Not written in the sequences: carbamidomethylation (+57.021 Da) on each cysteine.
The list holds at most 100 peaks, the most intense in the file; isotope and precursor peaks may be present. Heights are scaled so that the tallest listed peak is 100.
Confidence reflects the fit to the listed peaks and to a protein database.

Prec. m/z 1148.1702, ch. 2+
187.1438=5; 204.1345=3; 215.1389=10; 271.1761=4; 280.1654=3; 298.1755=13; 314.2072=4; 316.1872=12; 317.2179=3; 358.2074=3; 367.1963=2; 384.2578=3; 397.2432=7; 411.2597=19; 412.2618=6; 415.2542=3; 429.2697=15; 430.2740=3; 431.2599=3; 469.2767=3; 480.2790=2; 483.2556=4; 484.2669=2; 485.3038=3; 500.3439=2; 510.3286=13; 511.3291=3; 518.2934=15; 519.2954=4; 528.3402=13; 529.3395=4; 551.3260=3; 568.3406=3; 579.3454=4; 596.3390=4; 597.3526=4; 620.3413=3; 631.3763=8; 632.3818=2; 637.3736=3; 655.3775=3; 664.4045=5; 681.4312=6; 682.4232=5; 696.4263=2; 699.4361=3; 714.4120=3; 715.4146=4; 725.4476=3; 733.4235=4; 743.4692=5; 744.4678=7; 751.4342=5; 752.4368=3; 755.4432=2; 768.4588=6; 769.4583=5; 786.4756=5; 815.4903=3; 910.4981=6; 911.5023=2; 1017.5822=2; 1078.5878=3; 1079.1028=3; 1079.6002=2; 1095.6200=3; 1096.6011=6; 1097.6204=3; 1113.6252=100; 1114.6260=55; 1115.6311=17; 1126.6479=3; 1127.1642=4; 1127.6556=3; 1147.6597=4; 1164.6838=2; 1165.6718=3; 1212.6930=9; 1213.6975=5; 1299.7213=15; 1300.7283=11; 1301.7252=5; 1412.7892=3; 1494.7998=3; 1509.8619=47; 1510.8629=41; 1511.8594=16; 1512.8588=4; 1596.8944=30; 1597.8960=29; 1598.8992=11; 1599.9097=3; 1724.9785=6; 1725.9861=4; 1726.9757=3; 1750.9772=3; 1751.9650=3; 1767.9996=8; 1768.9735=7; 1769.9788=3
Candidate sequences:
* TITLVK(+43.01)SPISVPGGSALISNLGK: 99%
Mods: carbamylation on K6
Elemental formula: C102H179N27O32
Calculated mass: 2294.3209 Da
Matched intensity: 83%
Cleavages seen: 17 of 22
From protein: Host cell factor 1 (HCFC1, P51610)
Protein positions: 660-682
Taxon: Homo sapiens
Residues the ladder does not order: T1-I2, P12-S15, G22-K23
Labelled peaks: 187.1438 (a2), 204.1345 (y2), 215.1389 (b2), 271.1761 (int VK(+43.01)), 298.1755 (b3-H2O), 314.2072 (int TLV), 316.1872 (b3), 317.2179 (y3), 358.2074 (int VK(+43.01)S), 384.2578 (int LVK(+43.01)), 397.2432 (int PISV), 411.2597 (b4-H2O), 412.2618 (b4-H2O M+1), 429.2697 (b4), 430.2740 (b4 M+1), 431.2599 (y4), 469.2767 (int K(+43.01)SPI), 483.2556 (int PGGSAL), 500.3439 (a5), 510.3286 (b5-H2O), 511.3291 (b5-H2O M+1), 518.2934 (y5), 519.2954 (y5 M+1), 528.3402 (b5), 529.3395 (b5 M+1), 631.3763 (y6), 632.3818 (y6 M+1), 681.4312 (b6-H2O), 682.4232 (b6-NH3), 699.4361 (b6), 744.4678 (y7), 755.4432 (y16(2+)), 768.4588 (b7-H2O), 769.4583 (b7-H2O M+1), 786.4756 (b7), 815.4903 (y8), 1095.6200 (y12-H2O), 1096.6011 (y12-NH3), 1113.6252 (y12), 1114.6260 (y12 M+1), 1115.6311 (y12 M+2), 1164.6838 (b11-H2O), 1165.6718 (b11-NH3), 1212.6930 (y13), 1213.6975 (y13 M+1), 1299.7213 (y14), 1300.7283 (y14 M+1), 1301.7252 (y14 M+2), 1412.7892 (y15), 1509.8619 (y16), 1510.8629 (y16 M+1), 1511.8594 (y16 M+2), 1512.8588 (y16 M+3), 1596.8944 (y17), 1597.8960 (y17 M+1), 1598.8992 (y17 M+2), 1599.9097 (y17 M+3), 1750.9772 (y18-NH3), 1767.9996 (y18)

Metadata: Sample source (organism): Homo sapiens. Enzymatic digestion was performed using trypsin. Which fragmentation method? HCD.